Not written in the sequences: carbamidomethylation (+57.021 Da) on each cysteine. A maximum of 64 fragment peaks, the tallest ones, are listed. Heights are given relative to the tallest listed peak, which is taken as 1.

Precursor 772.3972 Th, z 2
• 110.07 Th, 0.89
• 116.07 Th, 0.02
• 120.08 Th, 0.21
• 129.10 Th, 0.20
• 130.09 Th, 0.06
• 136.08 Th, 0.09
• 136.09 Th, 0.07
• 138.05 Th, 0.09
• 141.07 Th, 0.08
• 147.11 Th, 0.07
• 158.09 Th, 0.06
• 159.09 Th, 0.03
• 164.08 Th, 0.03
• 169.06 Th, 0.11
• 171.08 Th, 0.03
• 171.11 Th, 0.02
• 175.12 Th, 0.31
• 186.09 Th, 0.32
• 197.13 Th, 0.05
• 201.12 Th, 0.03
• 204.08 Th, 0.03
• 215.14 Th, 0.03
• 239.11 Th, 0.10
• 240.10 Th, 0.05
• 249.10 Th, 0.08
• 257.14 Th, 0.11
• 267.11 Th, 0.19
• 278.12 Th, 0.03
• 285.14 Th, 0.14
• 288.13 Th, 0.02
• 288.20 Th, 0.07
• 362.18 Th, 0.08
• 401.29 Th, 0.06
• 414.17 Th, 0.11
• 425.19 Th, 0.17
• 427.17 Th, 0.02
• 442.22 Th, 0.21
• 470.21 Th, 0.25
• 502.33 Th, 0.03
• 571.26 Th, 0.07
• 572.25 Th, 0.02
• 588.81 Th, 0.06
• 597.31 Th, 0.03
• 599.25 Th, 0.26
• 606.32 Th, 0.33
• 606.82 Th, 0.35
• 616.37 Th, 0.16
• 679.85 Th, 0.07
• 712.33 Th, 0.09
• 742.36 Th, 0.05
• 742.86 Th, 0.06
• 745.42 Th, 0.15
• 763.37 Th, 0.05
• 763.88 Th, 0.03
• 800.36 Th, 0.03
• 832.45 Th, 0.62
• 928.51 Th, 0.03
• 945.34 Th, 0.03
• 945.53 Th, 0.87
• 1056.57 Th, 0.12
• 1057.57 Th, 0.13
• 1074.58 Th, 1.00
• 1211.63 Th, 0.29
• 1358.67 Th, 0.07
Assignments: y1 +R = 175.12, y2 +I = 288.20, y3 +L = 401.29, y4 +T = 502.33, y5 +N = 616.37, y6 +E = 745.42, y7 +S = 832.45, y8 +L = 945.53, y9 +E = 1074.58, y10 +H = 1211.63, y10++ = 606.32, y11++ +F = 679.85, b2 +AN = 186.09, b4 +FH = 470.21, b5 +E = 599.25, b6 +L = 712.33, b10++ = 572.25, y8-NH3 = 928.51, y9-H2O = 1056.57, y10-H2O++ = 597.31, b2-NH3 = 169.06, a2 = 158.09, a4 = 442.22, a5 = 571.26, precursor-NH3++ = 763.88, internal-TL-H2O = 197.13, internal-LS = 201.12, internal-TL = 215.14, internal-HE-CO = 239.11, internal-HE-H2O = 249.10, internal-FH-CO = 257.14, internal-HE = 267.11, internal-FH = 285.14, internal-FHE = 414.17, imm(H) = 110.07, imm(F) = 120.08, y10++ 13C = 606.82, y9-H2O 13C = 1057.57
Call: ANFHELSENTLIR
Confidence in the match: 99%
Molecular formula: C67H106N20O22
Matched intensity: 84%
Source protein: Transmembrane protein 143 (MEDL_32206, A0A8S3SL11)
Species: Mytilus edulis

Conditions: The biological source of the sample is Mytilus edulis. Recorded for this sample: material: digestive gland mitochondria; extract: phosphoprotein enrichment; treatment: hypoxia-reoxygenation (10 min anoxia, 15 min reoxygenation). Proteolytic enzyme: trypsin. The peptides were measured on Q Exactive.